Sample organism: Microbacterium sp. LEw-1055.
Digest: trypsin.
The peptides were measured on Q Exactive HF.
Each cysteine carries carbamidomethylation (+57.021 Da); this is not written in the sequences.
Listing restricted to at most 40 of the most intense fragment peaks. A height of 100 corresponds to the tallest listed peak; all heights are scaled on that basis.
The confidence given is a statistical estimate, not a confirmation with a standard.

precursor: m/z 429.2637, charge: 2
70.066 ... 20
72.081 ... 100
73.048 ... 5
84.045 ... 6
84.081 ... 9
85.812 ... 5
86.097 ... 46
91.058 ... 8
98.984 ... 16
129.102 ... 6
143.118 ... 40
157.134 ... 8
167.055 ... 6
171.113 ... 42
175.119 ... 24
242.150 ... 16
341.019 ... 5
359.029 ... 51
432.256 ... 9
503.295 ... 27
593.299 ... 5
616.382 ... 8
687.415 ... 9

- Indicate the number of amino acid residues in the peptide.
  9 residues long.

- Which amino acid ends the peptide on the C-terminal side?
  Residue: arginine (R).

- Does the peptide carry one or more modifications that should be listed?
  No.

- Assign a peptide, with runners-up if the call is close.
  VAALASAVR
Estimated probability: 0.99
Alternative assignments: none

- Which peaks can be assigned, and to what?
  72.081 V immonium, 86.097 L/I immonium, 143.118 a2, 171.113 b2, 175.119 y1, 242.150 b3, 432.256 y4, 503.295 y5, 616.382 y6, 687.415 y7

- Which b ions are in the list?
  b2 and b3.

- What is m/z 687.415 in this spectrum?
  The signal at m/z 687.415 is annotated y7: the last 7 residues (ALASAVR), charge 1+.

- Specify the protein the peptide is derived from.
  Gamma-glutamyl phosphate reductase (proA, A0A147F1G8, Microbacterium testaceum), residues 79 to 87.